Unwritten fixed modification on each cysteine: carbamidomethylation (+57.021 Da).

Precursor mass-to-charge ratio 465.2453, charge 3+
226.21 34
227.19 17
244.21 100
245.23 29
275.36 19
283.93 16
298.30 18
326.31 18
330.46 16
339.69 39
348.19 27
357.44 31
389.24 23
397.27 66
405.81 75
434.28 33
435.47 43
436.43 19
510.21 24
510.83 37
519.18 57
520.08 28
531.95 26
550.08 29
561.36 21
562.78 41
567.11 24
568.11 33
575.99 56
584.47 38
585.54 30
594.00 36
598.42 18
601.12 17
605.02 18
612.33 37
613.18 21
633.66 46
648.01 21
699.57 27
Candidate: KWHNEN(deam)NLLPK 80%; or KWHN(deam)ENNLLPK 15%
Measured neutral mass: 1392.714 Da
Fragment matches (first sequence): 226.21 -> y2-H2O, 244.21 -> y2, 298.30 -> b2-NH3, 348.19 -> b5^2+, 357.44 -> y3, 405.81 -> b6^2+, 519.18 -> b8^2+, 567.11 -> b9-H2O^2+, 575.99 -> b9^2+, 584.47 -> y5, 633.66 -> y10^2+, 699.57 -> y6

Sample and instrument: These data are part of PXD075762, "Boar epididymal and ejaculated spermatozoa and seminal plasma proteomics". The sample was taken from Sus scrofa domesticus. The sample: strain: Pietrain; material: epididymal spermatozoa; health: mature fertile; fraction: gel band 18; extract: SDS extraction, SDS-PAGE in-gel tryptic digest. enzyme=trypsin. Spectra were acquired by CID fragmentation; the instrument was LTQ Orbitrap Velos. MS2 resolution: low (0.5 m/z tolerance).